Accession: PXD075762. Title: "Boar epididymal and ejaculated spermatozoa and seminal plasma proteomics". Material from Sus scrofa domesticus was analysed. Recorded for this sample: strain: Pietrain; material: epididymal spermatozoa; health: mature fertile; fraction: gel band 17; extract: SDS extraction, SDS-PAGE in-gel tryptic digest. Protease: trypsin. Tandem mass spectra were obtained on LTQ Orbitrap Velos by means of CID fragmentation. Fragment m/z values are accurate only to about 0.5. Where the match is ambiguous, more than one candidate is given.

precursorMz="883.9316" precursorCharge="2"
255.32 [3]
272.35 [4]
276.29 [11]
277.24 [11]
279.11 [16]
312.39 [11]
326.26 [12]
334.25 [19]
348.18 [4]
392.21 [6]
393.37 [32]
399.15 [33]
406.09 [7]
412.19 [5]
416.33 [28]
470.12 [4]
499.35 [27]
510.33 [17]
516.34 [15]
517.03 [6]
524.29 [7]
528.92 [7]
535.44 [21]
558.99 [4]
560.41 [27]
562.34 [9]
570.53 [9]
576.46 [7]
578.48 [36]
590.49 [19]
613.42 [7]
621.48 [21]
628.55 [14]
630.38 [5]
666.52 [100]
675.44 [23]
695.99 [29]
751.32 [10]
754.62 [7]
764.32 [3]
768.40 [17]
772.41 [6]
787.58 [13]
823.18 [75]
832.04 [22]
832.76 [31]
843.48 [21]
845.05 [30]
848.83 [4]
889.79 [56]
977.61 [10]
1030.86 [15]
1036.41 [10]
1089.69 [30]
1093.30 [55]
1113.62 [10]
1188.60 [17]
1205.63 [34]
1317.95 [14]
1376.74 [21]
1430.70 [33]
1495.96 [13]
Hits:
- DYLGLIDVPDSYSGPR	0.99
Calculated monoisotopic mass: 1765.8523 Da; Precursor mass error: -2.1 ppm; Intensity explained: 22%; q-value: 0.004; Source protein: Serine/threonine-protein phosphatase with EF-hands (PPEF1, A0A8D1HS82); Position in protein: 98-113; Protein's organism: Sus scrofa
Marked peaks:
255.32 [3] "y2-NH3"
272.35 [4] "y2"
276.29 [11] "?"
277.24 [11] "?"
279.11 [16] "b2"
312.39 [11] "?"
326.26 [12] "?"
334.25 [19] "?"
348.18 [4] "?"
392.21 [6] "b3"
393.37 [32] "?"
399.15 [33] "?"
406.09 [7] "?"
412.19 [5] "?"
416.33 [28] "y4"
470.12 [4] "?"
499.35 [27] "?"
510.33 [17] "?"
516.34 [15] "?"
517.03 [6] "?"
524.29 [7] "?"
528.92 [7] "?"
535.44 [21] "?"
558.99 [4] "?"
560.41 [27] "?"
562.34 [9] "b5"
570.53 [9] "?"
576.46 [7] "?"
578.48 [36] "?"
590.49 [19] "?"
613.42 [7] "?"
621.48 [21] "?"
628.55 [14] "?"
630.38 [5] "?"
666.52 [100] "y6"
675.44 [23] "b6"
695.99 [29] "?"
751.32 [10] "?"
754.62 [7] "?"
764.32 [3] "y7-NH3"
768.40 [17] "?"
772.41 [6] "b7-H2O"
787.58 [13] "?"
823.18 [75] "?"
832.04 [22] "?"
832.76 [31] "?"
843.48 [21] "?"
845.05 [30] "?"
848.83 [4] "?"
889.79 [56] "?"
977.61 [10] "y9"
1030.86 [15] "?"
1036.41 [10] "?"
1089.69 [30] "?"
1093.30 [55] "?"
1113.62 [10] "?"
1188.60 [17] "b11 or y11-NH3"
1205.63 [34] "y11"
1317.95 [14] "?"
1376.74 [21] "?"
1430.70 [33] "?"
1495.96 [13] "?"